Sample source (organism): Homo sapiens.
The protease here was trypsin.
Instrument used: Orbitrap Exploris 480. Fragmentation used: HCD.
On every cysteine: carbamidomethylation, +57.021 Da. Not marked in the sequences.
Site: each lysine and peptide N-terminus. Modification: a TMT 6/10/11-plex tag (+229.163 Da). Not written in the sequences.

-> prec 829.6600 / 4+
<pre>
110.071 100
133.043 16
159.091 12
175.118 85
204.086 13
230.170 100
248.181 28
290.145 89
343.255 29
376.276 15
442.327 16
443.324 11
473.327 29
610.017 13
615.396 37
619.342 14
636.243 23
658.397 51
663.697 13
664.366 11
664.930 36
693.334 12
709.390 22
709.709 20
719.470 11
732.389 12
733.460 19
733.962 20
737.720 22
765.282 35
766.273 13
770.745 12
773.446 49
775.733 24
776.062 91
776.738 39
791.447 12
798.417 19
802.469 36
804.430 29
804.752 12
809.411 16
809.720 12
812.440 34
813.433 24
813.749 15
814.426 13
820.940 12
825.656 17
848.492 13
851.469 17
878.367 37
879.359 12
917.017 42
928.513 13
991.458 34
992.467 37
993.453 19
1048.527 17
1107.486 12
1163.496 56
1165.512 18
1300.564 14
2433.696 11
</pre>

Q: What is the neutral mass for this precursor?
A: The expression (m/z − 1.00728) × 4 evaluates to 3314.611 Da.

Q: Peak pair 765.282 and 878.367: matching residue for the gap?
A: Subtraction gives 113.085, which matches the residue mass of leucine or isoleucine (L/I) (113.084).

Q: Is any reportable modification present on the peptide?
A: None.

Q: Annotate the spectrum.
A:
175.118  y1
290.145  y2
636.243  y5
765.282  y6
878.367  y7
991.458  y8
1163.496  y10
1300.564  y11
343.255  b1
442.327  b2
658.397  b4
615.396  b7^2
664.930  b8^2
733.460  b9^2
848.492  b11^2
928.513  b12^2
619.342  b12^3
775.733  b16^3
813.433  b17^3
110.071  H immonium
133.043  C(cam) immonium
230.170  cleaved tag
733.962  b9^2+i
992.467  y8+i

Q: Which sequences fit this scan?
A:
  LVTDLTKVHTECCHGDLLECADDR (99%)

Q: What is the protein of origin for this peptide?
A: Albumin (ALB, P02768), residues 258 to 281.

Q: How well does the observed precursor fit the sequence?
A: Calculation gives m/z 829.6598, hence an error of +0.3 ppm.

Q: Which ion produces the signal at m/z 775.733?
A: It is b16^3 at m/z 775.733: the first 16 residues (LVTDLTKVHTECCHGD), charge 3+.